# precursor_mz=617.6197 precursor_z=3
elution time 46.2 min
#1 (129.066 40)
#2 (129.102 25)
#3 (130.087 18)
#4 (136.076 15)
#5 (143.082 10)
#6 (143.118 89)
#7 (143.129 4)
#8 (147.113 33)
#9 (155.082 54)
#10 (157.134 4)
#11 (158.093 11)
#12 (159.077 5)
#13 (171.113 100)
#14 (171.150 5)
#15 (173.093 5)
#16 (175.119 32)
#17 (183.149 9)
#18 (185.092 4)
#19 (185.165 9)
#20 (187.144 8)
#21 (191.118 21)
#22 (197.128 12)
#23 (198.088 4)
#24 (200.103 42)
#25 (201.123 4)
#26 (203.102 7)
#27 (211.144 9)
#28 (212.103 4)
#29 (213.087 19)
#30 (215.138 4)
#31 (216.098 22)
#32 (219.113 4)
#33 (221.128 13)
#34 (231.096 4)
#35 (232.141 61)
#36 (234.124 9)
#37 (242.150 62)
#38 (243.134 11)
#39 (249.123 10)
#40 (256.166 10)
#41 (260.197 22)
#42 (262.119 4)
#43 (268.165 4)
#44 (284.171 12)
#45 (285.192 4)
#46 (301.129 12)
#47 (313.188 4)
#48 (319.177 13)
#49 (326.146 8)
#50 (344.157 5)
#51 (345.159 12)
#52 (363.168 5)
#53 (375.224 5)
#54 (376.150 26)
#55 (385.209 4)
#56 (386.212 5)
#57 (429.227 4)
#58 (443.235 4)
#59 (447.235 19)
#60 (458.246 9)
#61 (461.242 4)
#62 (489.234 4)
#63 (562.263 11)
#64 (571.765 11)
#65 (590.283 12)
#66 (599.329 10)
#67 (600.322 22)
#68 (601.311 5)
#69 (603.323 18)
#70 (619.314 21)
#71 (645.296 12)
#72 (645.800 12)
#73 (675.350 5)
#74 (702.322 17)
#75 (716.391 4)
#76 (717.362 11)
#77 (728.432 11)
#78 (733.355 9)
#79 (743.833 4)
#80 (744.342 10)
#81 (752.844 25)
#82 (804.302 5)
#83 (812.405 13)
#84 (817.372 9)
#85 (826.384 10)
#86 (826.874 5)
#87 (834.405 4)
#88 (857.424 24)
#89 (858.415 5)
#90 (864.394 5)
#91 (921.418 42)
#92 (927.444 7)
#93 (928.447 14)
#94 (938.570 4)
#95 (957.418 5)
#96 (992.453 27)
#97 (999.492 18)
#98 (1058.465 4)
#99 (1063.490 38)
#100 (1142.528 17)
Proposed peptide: AGAFTNFSQDHLDYHK
Confidence in the match: confident
Modified residues: none; Molecular formula: C83H115N23O26; Precursor mass error: -0.6 ppm; Matched intensity: 25%; Bonds covered: 12 of 15; Source protein: UDP-N-acetylmuramoyl-L-alanyl-D-glutamate--2,6-diaminopimelate ligase (murE, A1AZK4); Protein positions: 194-209; Organism: Paracoccus denitrificans; Observed mass: 1849.837 Da; Order not shown by the fragments: A1-G2, S8-D10
Assigned peaks:
ion	m/z
b2	129.066
y1-H2O	129.102
y1-NH3	130.087
imm. Y	136.076
y1	147.113
b3	200.103
y2	284.171
internal FTN-H2O	345.159
internal FTN	363.168
y3-H2O	429.227
y3	447.235
b6	562.263
y9++	571.765
b12++	645.296
b12++ iso1	645.800
y5	675.350
y11++	702.322
y12-H2O++	743.833
y12++	752.844
y6	812.405
y13-H2O++	817.372
y13++	826.384
y9	1142.528
Probable co-eluting peptide: AVAAGMNPM(+15.99)DLK, 2+, precursor 617.30. Ions: b2 171.113, b3 242.150, y2 260.197, b4 313.188, y3 375.224, y5 619.314, y6 733.355, y7 864.394, y8 921.418, y9 992.453, y10 1063.490

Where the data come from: Taxonomy: Paracoccus denitrificans PD1222. Sample details: strain: PD1222; material: cells; time: mid-exponential phase; extract: SDS lysate, tryptic peptides (SP3). The proteins were cleaved with trypsin. MS/MS acquired on Q Exactive.